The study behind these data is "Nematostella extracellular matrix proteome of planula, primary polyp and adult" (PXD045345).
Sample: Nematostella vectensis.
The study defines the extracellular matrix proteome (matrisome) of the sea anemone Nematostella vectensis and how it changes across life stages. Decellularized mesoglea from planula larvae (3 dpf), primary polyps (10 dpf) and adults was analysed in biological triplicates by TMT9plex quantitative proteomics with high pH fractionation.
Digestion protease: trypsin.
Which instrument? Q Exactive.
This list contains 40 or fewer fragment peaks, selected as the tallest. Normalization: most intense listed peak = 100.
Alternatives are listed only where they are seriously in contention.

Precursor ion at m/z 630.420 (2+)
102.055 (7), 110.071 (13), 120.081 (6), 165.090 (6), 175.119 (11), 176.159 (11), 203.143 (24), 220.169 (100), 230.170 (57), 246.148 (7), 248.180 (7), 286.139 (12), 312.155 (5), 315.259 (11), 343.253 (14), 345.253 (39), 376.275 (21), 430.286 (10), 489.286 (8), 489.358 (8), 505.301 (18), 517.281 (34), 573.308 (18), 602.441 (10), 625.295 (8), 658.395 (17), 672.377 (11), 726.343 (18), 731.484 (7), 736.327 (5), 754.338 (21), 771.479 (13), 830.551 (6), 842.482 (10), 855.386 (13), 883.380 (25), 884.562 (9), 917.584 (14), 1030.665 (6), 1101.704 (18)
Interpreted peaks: 376.28 [y(1)]; 489.36 [y(2)]; 602.44 [y(3)]; 731.48 [y(4)]; 830.55 [y(5)]; 917.58 [y(6)]; 343.25 [b(1)]; 430.29 [b(2)]; 658.40 [b(4)]; 771.48 [b(5)]; 884.56 [b(6)]; 315.26 [a(1)]; 102.06 [imm E]; 230.17 [intact tag]
ID: [TMT6plex]-LSVELLK[TMT6plex]
Confidence: 95%
Elemental formula: C53[13C]8H108N10[15N]2O15
Calculated mass: 1258.8266 Da
Intensity explained: 31%
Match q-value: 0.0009
Residues the ladder does not order: none